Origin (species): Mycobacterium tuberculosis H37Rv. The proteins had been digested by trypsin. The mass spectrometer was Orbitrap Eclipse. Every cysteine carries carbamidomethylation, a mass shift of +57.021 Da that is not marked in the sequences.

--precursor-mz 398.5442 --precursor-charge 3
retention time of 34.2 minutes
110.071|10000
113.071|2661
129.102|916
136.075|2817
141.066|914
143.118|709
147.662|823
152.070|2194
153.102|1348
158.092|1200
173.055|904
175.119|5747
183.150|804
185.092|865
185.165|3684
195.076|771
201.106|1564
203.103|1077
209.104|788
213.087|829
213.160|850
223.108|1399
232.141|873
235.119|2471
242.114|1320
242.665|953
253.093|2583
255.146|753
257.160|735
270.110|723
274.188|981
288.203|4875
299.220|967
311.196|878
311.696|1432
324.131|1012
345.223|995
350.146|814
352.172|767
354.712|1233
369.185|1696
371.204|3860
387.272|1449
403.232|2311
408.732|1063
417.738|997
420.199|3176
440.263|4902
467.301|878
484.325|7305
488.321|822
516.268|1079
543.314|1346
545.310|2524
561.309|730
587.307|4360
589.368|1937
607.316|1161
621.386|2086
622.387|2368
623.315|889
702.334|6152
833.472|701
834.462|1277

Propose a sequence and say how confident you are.
LVAAHDAFHGR (confidence 99%)

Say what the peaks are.
110.071 = Imm-H | 702.334 = y6 | 175.119 = y1 | 587.307 = y5 | 185.165 = a2 | 420.199 = y7(2+) | 158.092 = y1-NH3 | 607.316 = b6 | 516.268 = y4 | 324.131 = int(AHD) | 232.141 = y2 | 213.160 = b2 | 352.172 = y3-NH3
Likely co-fragmented peptide: RVDPHTTLVR [z=3] - 274.188 = y2 | 371.204 = b3 | 387.272 = y3 | 488.321 = y4 | 589.368 = y5